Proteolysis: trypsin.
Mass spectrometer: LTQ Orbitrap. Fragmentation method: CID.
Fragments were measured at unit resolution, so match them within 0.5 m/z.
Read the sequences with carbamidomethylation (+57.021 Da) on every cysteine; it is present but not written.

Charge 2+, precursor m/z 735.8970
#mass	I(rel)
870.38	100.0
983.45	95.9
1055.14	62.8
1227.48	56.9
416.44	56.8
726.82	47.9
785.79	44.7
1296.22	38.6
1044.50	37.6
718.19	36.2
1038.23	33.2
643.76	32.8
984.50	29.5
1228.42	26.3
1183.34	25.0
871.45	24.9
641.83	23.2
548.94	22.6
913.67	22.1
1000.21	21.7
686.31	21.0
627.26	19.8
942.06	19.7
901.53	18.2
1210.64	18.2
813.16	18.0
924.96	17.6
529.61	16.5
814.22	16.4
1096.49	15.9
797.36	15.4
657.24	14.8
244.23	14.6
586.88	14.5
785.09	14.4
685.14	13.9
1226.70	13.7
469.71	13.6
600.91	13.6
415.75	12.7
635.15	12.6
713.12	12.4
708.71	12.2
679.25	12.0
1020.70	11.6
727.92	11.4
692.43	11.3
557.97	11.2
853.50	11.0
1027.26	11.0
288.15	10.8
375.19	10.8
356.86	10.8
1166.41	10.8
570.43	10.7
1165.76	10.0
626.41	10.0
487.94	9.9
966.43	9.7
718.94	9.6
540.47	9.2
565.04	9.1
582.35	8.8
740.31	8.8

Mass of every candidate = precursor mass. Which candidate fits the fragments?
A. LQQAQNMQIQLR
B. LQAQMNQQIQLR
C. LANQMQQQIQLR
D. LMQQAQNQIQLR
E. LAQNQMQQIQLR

Option: C; peptide: LANQMQQQIQLR.

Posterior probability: 99%
Labelled peaks: 416.44: y3, 726.82: p-18^2+, 1044.50: y8, 643.76: y10^2+, 1183.34: b10, 913.67: y7, 686.31: b6, 797.36: b7-17, 657.24: y5, 586.88: y9^2+, 679.25: y11^2+, 557.97: b5, 288.15: y2, 1166.41: b10-17